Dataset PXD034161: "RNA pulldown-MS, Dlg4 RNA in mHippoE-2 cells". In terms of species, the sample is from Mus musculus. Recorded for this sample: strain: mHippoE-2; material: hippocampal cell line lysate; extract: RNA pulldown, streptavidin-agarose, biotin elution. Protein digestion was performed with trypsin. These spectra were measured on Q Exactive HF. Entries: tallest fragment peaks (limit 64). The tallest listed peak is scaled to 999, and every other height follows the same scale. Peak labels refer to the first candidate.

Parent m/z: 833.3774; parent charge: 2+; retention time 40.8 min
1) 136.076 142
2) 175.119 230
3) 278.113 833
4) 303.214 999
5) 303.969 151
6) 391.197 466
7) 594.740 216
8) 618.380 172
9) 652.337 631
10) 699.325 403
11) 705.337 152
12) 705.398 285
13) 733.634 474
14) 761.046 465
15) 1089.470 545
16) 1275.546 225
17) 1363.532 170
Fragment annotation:
ion	m/z
y1	175.119
y2	303.214
y9	1089.470
y10	1275.546
b2	278.113
b3	391.197
b11	1363.532
immonium Y	136.076
Best match: YNIWC(cam)STEHGN(deam)KR
Conf.: fairly confident, 90%
Modified residues: carbamidomethylation on C5 and deamidation on N11 | Calculated monoisotopic mass: 1664.7365 Da | Explained intensity: 55% | Bonds covered: 5 of 12 | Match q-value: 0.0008 | From protein: YTH domain-containing family protein 2 (Ythdf2, Q91YT7) | Location: 429-441 | Organism: Mus musculus | Observed mass: 1664.740 Da | Order not shown by the fragments: Y1-N2, C5-N11